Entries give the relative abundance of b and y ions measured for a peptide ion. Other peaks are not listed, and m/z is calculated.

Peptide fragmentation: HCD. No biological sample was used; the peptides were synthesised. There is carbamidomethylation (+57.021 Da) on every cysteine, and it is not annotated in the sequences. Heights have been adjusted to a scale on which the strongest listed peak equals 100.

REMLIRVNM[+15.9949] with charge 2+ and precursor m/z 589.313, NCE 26
166.0532 45 y1
280.0962 20 y2
286.1510 17 b2
379.1646 8 y3
400.2340 23 b6 2+
449.7682 10 b7 2+
506.7897 100 b8 2+
530.2755 16 b4
643.3596 35 b5
648.3497 10 y5
892.4743 21 y7
1021.5169 25 y8

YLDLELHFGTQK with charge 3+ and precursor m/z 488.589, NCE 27
147.1128 5 y1
275.1714 1 y2
277.1547 11 b2
359.1876 3 y6 2+
376.2191 1 y3
392.1816 3 b3
415.7296 7 y7 2+
433.2405 5 y4
480.2509 8 y8 2+
536.7929 18 y9 2+
580.3090 14 y5
594.3064 100 y10 2+
595.2980 9 b10 2+
650.8484 40 y11 2+
717.3679 14 y6
830.4519 9 y7
959.4945 8 y8
1072.5786 1 y9
1187.6055 1 y10

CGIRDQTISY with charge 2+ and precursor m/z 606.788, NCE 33
182.0812 100 y1
269.1132 80 y2
365.6687 11 b6 2+
416.1925 14 b7 2+
487.2446 6 b4
516.2505 9 b9 2+
602.2715 10 b5
730.3301 21 b6
831.3777 89 b7
882.4316 6 y7
944.4619 48 b8
1031.4939 21 b9

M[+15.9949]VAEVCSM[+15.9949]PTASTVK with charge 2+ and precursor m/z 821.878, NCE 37
147.1128 14 y1
246.1812 8 y2
247.1111 100 b2
318.1482 98 b3
347.2289 11 y3
434.2609 32 y4
447.1908 36 b4
505.2980 21 y5
546.2592 7 b5
606.3457 5 y6
703.3985 100 y7
793.3219 1 b7
850.4339 5 y8
937.4659 14 y9
1097.4966 16 y10
1196.5649 8 y11
1325.6075 5 y12
1396.6447 6 y13

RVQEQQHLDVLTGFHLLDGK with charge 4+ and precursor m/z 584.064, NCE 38
147.1128 39 y1
204.1343 54 y2
228.1343 6 y6 3+
257.1426 4 b4 2+
319.1612 18 y3
341.6978 14 y6 2+
384.2354 6 b3
432.2453 25 y4
453.7307 28 b7 2+
510.2727 16 b8 2+
513.2780 21 b4
545.3293 27 y5
567.7861 100 b9 2+
596.9762 8 b15 3+
617.3204 42 b10 2+
641.3365 17 b5
657.8563 12 y12 2+
672.3655 8 b17 3+
673.8624 6 b11 2+
682.3882 16 y6
724.3862 6 b12 2+
752.8970 26 b13 2+
769.3951 36 b6
906.4540 11 b7
987.5258 8 y9

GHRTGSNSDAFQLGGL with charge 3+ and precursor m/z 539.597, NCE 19
132.1019 23 y1
189.1234 30 y2
195.0876 1 b2
246.1448 23 y3
359.2289 16 y4
456.6996 1 b9 2+
487.2875 2 y5
492.2181 10 b10 2+
565.7523 17 b11 2+
629.7816 100 b12 2+
686.3237 74 b13 2+
705.3930 1 y7
714.8344 70 b14 2+
743.3451 64 b15 2+
780.3817 2 y15 2+
912.3918 1 b9
983.4290 1 b10
1130.4973 1 b11

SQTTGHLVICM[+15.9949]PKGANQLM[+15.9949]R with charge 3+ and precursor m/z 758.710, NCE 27
175.1190 18 y1
216.0979 94 b2
317.1456 24 b3
515.7767 35 y9 2+
612.2736 37 b6
669.3098 33 y11 2+
725.3577 57 b7
725.8518 43 y12 2+
775.3860 82 y13 2+
805.3985 50 y7
824.4261 33 b8
831.9280 67 y14 2+
900.4575 27 y15 2+
928.9683 67 y16 2+
937.5101 17 b9
979.4921 49 y17 2+
1030.0159 100 y18 2+
1244.5762 21 b11

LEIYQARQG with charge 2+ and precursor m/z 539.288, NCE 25
204.0979 4 y2
243.1339 100 b2
280.1510 1 y5 2+
356.2180 23 b3
360.1990 10 y3
361.6826 3 y6 2+
418.2247 18 y7 2+
431.2361 26 y4
437.7427 2 b7 2+
482.7460 2 y8 2+
501.7720 3 b8 2+
519.2813 4 b4
559.2947 42 y5
647.3399 4 b5
718.3770 1 b6
722.3580 79 y6
835.4421 77 y7
874.4781 7 b7
964.4847 11 y8

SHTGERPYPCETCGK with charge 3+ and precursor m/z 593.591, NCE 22
147.1128 1 y1
204.1343 1 y2
225.0982 7 b2
326.1459 1 b3
334.6592 1 b6 2+
364.1649 1 y3
426.1729 1 y7 2+
464.7172 1 b8 2+
465.2126 1 y4
556.2310 3 y9 2+
593.2589 100 b10 2+
594.2552 58 y5
634.2816 1 y10 2+
657.7802 1 b11 2+
698.8029 1 y11 2+
708.3041 1 b12 2+
727.3136 5 y12 2+
754.2858 1 y6
777.8374 17 y13 2+
816.8301 1 b14 2+
851.3386 1 y7
928.4272 1 b8

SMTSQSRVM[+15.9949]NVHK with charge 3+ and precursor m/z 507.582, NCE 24
147.1128 1 y1
219.0798 11 b2
284.1717 1 y2
320.1275 3 b3
450.2476 1 y7 2+
493.7636 4 y8 2+
557.7929 5 y9 2+
601.3090 18 y10 2+
644.3185 1 y5
651.8328 100 y11 2+
687.8163 1 b12 2+
717.3530 2 y12 2+

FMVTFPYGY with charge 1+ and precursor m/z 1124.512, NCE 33
182.0812 6 y1
239.1026 7 y2
279.1162 56 b2
378.1846 35 b3
402.1660 29 y3
479.2323 12 b4
499.2187 100 y4
626.3007 2 b5
646.2871 19 y5
723.3535 1 b6

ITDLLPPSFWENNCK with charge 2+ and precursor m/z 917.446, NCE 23
147.1128 1 y1
215.1390 1 b2
307.1435 1 y2
330.1660 11 b3
421.1864 1 y3
443.2500 48 b4
535.2293 1 y4
556.3341 49 b5
591.2559 1 y9 2+
639.7822 56 y10 2+
653.3868 2 b6
664.2719 1 y5
696.3243 2 y11 2+
752.8663 1 y12 2+
810.3798 1 y13 2+
837.4716 1 b8
850.3512 2 y6
860.9036 1 y14 2+
984.5400 1 b9
997.4196 1 y7
1084.4517 1 y8
1170.6194 1 b10
1181.5044 4 y9
1278.5571 100 y10
1391.6412 4 y11
1504.7253 1 y12